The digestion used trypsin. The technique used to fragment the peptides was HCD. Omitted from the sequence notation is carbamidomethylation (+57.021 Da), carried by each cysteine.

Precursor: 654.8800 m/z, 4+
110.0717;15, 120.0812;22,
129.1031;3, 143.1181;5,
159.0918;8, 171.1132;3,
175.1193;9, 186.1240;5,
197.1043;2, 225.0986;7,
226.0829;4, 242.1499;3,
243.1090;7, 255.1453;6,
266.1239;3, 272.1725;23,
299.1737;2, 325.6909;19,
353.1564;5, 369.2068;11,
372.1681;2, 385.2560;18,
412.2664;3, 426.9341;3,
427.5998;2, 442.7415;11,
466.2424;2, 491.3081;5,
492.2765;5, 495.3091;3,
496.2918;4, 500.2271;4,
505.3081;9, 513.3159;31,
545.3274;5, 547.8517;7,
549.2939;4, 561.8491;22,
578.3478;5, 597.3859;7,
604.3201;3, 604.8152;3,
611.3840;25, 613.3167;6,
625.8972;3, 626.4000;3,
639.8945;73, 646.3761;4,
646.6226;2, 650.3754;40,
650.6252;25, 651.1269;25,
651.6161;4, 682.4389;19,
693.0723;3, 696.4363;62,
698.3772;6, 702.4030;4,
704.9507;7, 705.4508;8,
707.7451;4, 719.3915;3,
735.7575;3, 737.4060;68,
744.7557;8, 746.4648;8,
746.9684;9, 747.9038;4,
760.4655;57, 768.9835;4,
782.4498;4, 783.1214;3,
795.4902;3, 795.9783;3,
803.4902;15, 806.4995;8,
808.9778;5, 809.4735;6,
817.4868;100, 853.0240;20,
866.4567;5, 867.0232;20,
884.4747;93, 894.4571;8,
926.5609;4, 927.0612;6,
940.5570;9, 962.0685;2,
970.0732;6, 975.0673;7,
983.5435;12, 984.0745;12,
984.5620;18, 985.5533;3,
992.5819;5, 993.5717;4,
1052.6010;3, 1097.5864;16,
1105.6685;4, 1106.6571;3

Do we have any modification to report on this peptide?
No, none to report.

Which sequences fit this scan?
1) ANRRVLLWLVGLQNVFSHQLPR, 99%

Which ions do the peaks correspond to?
175.1193 [y1]; 272.1725 [y2]; 385.2560 [y3]; 513.3159 [y4]; 650.3754 [y5]; 325.6909 [y5^2+]; 737.4060 [y6]; 369.2068 [y6^2+]; 884.4747 [y7]; 442.7415 [y7^2+]; 983.5435 [y8]; 492.2765 [y8^2+]; 1097.5864 [y9]; 549.2939 [y9^2+]; 698.3772 [y12^2+]; 412.2664 [b7^2+]; 505.3081 [b8^2+]; 561.8491 [b9^2+]; 611.3840 [b10^2+]; 639.8945 [b11^2+]; 426.9341 [b11^3+]; 696.4363 [b12^2+]; 760.4655 [b13^2+]; 817.4868 [b14^2+]; 545.3274 [b14^3+]; 867.0232 [b15^2+]; 578.3478 [b15^3+]; 940.5570 [b16^2+]; 984.0745 [b17^2+]; 1052.6010 [b18^2+]; 744.7557 [b19^3+]; 782.4498 [b20^3+]; 255.1453 [y2-NH3]; 496.2918 [y4-NH3]; 719.3915 [y6-H2O]; 866.4567 [y7-H2O]; 604.3201 [y10-H2O^2+]; 604.8152 [y10-NH3^2+]; 806.4995 [b7-NH3]; 992.5819 [b8-NH3]; 1105.6685 [b9-NH3]; 808.9778 [b14-NH3^2+]; 975.0673 [b17-H2O^2+]; 650.6252 [parent-NH3^4+]; 143.1181 [int(GL-CO)]; 171.1132 [int(GL)]; 197.1043 [int(SH-CO)]; 225.0986 [int(SH)]; 242.1499 [int(LQ)]; 243.1090 [int(QN)]; 266.1239 [int(HQ)]; 299.1737 [int(GLQ)]; 353.1564 [int(SHQ)]; 372.1681 [int(FSH)]; 466.2424 [int(SHQL)]; 500.2271 [int(FSHQ)]; 110.0717 [imm(H)]; 120.0812 [imm(F)]; 159.0918 [imm(W)]; 809.4735 [b14-NH3^2+ isotope]

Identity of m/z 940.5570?
The peak at m/z 940.5570 is b16^2+: the first 16 residues (ANRRVLLWLVGLQNVF), charge 2+.

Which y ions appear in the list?
y1, y2, y3, y4, y5, y6, y7, y8, y9 and y12.

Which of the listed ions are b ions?
b7, b8, b9, b10, b11, b12, b13, b14, b15, b16, b17, b18, b19 and b20.

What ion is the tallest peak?
m/z 817.4868 is b14^2+: the first 14 residues (ANRRVLLWLVGLQN), charge 2+.